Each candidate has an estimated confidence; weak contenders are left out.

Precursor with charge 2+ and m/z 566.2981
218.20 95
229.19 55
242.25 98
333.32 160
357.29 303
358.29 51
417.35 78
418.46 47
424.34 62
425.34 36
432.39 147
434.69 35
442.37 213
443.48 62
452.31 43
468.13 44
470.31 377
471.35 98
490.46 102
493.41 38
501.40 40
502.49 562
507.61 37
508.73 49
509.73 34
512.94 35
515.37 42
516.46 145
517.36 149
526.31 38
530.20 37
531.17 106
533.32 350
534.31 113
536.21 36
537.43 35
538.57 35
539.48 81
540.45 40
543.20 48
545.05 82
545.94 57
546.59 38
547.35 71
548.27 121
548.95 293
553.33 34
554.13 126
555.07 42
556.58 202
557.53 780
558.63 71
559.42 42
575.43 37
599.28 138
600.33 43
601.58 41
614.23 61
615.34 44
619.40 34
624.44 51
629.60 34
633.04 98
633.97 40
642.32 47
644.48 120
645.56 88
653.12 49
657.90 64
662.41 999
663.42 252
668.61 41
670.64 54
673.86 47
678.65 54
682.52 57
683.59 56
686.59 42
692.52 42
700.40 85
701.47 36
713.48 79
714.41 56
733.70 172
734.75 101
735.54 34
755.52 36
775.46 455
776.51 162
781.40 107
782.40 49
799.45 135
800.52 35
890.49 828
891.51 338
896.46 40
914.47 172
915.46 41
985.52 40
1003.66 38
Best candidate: AGIDIETVDAK
Assignment confidence: very high, 99%
Precursor error: -0.2 ppm | Protein match: sulfite oxidase (CGI_10026671, K1RFW1) | Position in protein: 284-294 | Taxon: Magallana gigas | Precursor neutral mass: 1130.582 Da | Residues whose order the peaks leave open: A1-G2, A10-K11
Fragment ions:
218.20: y2 +AK
333.32: y3 +D
432.39: y4 +V
533.32: y5 +T
662.41: y6 +E
775.46: y7 +I
890.49: y8 +D
1003.66: y9 +I
502.49: y9++
242.25: b3 +AGI
357.29: b4 +D
470.31: b5 +I
599.28: b6 +E
700.40: b7 +T
799.45: b8 +V
914.47: b9 +D
515.37: y5-H2O
452.31: b5-H2O
781.40: b8-H2O
896.46: b9-H2O
557.53: prec-H2O++
358.29: b4 isotope
471.35: b5 isotope
534.31: y5 isotope
600.33: b6 isotope
663.42: y6 isotope
701.47: b7 isotope
776.51: y7 isotope
782.40: b8-H2O isotope
800.52: b8 isotope
891.51: y8 isotope
915.46: b9 isotope

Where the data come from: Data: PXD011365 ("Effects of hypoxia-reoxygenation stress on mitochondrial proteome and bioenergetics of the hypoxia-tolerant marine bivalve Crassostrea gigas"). The analysed material came from Magallana gigas. Conditions of this sample: material: gill mitochondria; extract: phosphoprotein-enriched mitochondrial proteins. Digestion protease: trypsin. Fragment tolerance: 0.5 m/z.